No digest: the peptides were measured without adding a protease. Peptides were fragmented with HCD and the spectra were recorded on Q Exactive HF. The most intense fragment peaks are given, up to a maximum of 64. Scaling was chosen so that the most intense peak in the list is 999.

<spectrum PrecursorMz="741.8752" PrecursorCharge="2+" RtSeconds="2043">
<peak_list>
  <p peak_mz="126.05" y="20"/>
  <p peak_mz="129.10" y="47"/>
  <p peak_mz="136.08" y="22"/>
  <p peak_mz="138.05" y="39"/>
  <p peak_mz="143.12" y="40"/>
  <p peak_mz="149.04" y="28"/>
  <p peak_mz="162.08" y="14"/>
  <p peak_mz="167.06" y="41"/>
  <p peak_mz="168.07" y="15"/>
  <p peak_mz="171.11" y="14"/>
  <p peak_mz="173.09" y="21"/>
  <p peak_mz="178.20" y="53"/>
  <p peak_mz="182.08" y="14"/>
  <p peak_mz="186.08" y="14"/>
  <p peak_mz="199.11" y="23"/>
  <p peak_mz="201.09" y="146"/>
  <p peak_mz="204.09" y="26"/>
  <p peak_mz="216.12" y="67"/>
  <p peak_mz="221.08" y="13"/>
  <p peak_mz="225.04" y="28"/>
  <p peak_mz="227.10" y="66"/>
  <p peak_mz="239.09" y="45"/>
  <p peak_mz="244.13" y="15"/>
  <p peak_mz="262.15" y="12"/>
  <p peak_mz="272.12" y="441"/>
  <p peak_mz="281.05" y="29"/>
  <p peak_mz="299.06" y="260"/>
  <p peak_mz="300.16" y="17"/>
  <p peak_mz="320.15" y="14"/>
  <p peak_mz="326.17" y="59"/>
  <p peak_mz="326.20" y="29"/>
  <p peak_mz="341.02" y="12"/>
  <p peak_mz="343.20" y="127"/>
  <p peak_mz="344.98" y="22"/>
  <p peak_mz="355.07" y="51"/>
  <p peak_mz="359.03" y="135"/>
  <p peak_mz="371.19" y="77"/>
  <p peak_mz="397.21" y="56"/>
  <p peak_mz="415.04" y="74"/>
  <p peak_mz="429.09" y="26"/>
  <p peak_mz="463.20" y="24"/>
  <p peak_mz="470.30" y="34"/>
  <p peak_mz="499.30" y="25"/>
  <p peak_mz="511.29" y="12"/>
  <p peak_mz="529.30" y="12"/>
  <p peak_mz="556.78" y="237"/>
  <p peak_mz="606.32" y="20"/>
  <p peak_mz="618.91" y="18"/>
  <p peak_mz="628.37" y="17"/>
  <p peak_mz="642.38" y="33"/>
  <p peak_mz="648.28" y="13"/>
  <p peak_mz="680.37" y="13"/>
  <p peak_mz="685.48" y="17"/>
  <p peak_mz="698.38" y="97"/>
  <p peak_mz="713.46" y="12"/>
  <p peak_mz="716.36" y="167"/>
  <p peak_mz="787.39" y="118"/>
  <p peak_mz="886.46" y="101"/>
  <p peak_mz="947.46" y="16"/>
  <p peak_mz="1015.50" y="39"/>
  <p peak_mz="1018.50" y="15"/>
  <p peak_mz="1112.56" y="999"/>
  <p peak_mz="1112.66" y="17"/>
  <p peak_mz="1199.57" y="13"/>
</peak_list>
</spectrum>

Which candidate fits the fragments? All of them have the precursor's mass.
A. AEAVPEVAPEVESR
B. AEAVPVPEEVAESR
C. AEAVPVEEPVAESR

The answer is AEAVPEVAPEVESR, option A. Matching b and y ions: 11 for A, 8 for B and 9 for C.

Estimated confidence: high, 99%
Matched peaks:
143.12  internal AV-CO
171.11  internal AV
173.09  a2
199.11  internal PE-CO
201.09  b2
227.10  internal PE
244.13  a3
262.15  y2
272.12  b3
300.16  internal EAV
326.17  internal VPE
343.20  a4
371.19  b4
397.21  internal EAVP
556.78  y10 2+
606.32  y11 2+
716.36  y6
787.39  y7
886.46  y8
1015.50  y9
1112.56  y10